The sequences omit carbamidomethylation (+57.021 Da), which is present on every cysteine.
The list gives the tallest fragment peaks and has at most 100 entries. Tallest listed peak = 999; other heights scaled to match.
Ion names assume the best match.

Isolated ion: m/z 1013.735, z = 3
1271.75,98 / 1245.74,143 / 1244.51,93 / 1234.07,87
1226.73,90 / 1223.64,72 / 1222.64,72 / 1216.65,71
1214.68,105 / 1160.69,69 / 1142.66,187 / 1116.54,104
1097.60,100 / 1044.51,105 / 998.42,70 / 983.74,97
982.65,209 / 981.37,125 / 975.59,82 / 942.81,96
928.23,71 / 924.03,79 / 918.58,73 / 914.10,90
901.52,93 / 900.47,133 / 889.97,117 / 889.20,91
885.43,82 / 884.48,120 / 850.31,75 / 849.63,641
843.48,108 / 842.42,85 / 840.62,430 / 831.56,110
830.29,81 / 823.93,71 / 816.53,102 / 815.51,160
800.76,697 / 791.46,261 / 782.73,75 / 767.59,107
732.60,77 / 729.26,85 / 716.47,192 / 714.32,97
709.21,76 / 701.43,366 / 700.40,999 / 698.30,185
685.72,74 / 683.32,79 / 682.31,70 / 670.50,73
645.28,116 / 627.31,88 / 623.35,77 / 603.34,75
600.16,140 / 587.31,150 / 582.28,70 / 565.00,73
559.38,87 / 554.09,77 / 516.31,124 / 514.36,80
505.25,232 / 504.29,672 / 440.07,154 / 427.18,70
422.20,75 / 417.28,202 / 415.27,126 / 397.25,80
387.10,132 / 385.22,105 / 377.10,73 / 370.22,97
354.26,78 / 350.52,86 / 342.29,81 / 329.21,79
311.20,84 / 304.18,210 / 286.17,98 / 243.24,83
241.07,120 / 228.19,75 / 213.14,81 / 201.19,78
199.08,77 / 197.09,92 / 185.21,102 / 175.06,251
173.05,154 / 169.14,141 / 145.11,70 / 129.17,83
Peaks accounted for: 175.06 -> y1 +R | 304.18 -> y2 +E | 417.28 -> y3 +L | 504.29 -> y4 +S | 603.34 -> y5 +V | 700.40 -> y6 +P | 815.51 -> y7 +D | 173.05 -> b2 +TA | 286.17 -> b3 +L | 415.27 -> b4 +E | 516.31 -> b5 +T | 645.28 -> b6 +E | 975.59 -> b9 +SQD | 900.47 -> b17 2+ | 682.31 -> y6-H2O | 683.32 -> y6-NH3 | 884.48 -> y8-H3PO4 | 397.25 -> b4-H2O | 627.31 -> b6-H2O | 714.32 -> b7-H2O | 842.42 -> b8-H2O | 1044.51 -> b10-H2O | 1116.54 -> b11-NH3 | 1244.51 -> b12-H2O | 145.11 -> a2 | 840.62 -> y14 2+ or y15-H3PO4 2+ | 981.37 -> precursor-H3PO4 3+ | 505.25 -> y4 isotope | 701.43 -> y6 isotope | 816.53 -> y7 isotope | 885.43 -> y8-H3PO4 isotope
Possible sequences:
1) TALETESQDSAEPSGS[+79.9663]EEES[+79.9663]DPVSLER (tentative)
2) TALETESQDSAEPS[+79.9663]GSEEES[+79.9663]DPVSLER (speculative)
The site of the modification is ambiguous.
Precursor neutral mass: 3038.183 Da

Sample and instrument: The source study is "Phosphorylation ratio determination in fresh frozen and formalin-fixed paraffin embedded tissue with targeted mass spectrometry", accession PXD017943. This sample is of Homo sapiens origin. The spectra were recorded on Orbitrap Fusion Lumos. MS2 resolution: low (0.5 m/z tolerance).